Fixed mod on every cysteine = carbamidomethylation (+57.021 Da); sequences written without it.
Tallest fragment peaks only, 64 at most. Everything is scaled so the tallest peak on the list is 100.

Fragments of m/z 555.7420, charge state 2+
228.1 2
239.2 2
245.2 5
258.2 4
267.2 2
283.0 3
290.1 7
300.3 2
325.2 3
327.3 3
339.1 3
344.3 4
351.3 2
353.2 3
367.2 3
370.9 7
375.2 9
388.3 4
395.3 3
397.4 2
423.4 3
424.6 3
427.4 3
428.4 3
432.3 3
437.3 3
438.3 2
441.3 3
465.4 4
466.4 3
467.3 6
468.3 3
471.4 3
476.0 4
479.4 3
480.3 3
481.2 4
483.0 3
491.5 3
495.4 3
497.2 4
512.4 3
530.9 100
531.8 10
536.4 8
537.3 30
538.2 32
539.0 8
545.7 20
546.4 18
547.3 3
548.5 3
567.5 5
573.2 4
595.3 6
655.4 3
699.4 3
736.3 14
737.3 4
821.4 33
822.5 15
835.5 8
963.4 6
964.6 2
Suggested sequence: SAMPEGYVQE [0.99]
Elemental formula: C47H71N11O18S; Precursor mass error: -0.4 ppm; Bonds covered: 6 of 9; Protein match: Green fluorescent protein (GFP, P42212); Taxon: Aequorea victoria; Peptide ends: one end was not made by the enzyme; Residues the ladder does not order: S1-M3, P4-E5
Peak identities: 375.2 y3 | 538.2 y4 | 595.3 y5 | 821.4 y7 | 290.1 b3 | 573.2 b6 | 736.3 b7 | 835.5 b8 | 963.4 b9 | 258.2 y2-H2O | 546.4 parent-H2O++ | 737.3 b7 isotope | 822.5 y7 isotope | 964.6 b9 isotope

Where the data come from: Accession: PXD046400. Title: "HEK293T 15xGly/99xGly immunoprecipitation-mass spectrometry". Material from Homo sapiens was analysed. Sample details: strain: HEK293T; material: cells; extract: anti-HA immunoprecipitate. The protease here was trypsin. MS/MS on LTQ Orbitrap Elite, fragmentation by CID. Fragment tolerance: 0.5 m/z.